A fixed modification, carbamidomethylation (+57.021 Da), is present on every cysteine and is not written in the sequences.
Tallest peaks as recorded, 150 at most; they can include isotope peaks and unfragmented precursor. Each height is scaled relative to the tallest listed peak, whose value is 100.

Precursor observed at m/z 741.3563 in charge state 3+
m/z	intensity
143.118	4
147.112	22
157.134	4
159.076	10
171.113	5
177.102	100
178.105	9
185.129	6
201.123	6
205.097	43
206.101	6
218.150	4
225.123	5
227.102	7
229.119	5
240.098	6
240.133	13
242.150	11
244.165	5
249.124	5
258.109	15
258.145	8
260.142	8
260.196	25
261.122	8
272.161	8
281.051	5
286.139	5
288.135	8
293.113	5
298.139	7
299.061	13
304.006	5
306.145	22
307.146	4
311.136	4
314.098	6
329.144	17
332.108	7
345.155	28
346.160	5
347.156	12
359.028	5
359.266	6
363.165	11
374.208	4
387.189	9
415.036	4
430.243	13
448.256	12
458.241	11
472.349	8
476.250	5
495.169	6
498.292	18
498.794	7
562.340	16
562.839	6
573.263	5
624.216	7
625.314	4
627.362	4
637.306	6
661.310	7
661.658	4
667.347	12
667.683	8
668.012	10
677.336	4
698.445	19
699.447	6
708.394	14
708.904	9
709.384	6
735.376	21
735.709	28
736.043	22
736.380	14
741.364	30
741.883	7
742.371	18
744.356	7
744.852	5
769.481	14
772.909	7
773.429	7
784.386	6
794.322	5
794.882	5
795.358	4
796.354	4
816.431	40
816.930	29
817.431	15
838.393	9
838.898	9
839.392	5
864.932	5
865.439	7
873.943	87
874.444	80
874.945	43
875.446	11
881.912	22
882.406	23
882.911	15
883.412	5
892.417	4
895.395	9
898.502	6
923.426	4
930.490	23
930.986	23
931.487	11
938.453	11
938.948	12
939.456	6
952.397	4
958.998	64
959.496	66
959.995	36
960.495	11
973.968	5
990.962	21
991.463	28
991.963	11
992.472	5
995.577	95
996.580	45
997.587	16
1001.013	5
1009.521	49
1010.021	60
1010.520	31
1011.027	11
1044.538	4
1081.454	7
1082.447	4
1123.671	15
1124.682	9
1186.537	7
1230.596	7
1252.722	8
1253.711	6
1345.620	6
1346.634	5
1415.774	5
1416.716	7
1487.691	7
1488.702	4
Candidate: SSTAISSTAADGEFLHELEEK (confidence 90%)
Chemical formula: C94H148N24O38 | Theoretical neutral mass: 2221.0386 Da | Mass error: +3.8 ppm | Cleavages seen: 11 of 20 | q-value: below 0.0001 | Protein match: Nuclear pore complex protein Nup155 (NUP155, A0A3Q1M9F3) | Species: Bos taurus | Precursor neutral mass: 2221.047 Da
Assignments:
y1: 147.112
b3-18: 258.109
y2-18: 258.145
b4-18: 329.144
b4: 347.156
y3-18: 387.189
y13(2+): 744.356
y13(2+) isotope: 744.852
y6: 784.386
y14(2+): 794.882
y15(2+): 838.393
y15(2+) isotope: 838.898
y15(2+) 2nd isotope: 839.392
y16(2+): 881.912
y16(2+) isotope: 882.406
y16(2+) 2nd isotope: 882.911
y16(2+) 3rd isotope: 883.412
y17(2+): 938.453
y17(2+) isotope: 938.948
y17(2+) 2nd isotope: 939.456
b19(2+): 973.968
y8: 1044.538
y10: 1230.596
y11: 1345.620
y11 isotope: 1346.634
y13: 1487.691
y13 isotope: 1488.702

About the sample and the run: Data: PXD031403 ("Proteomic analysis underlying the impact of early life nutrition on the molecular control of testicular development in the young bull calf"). The sample material stems from Bos taurus. Peptides were generated by digestion with trypsin. Instrument used: Q Exactive. Fragmentation used: HCD.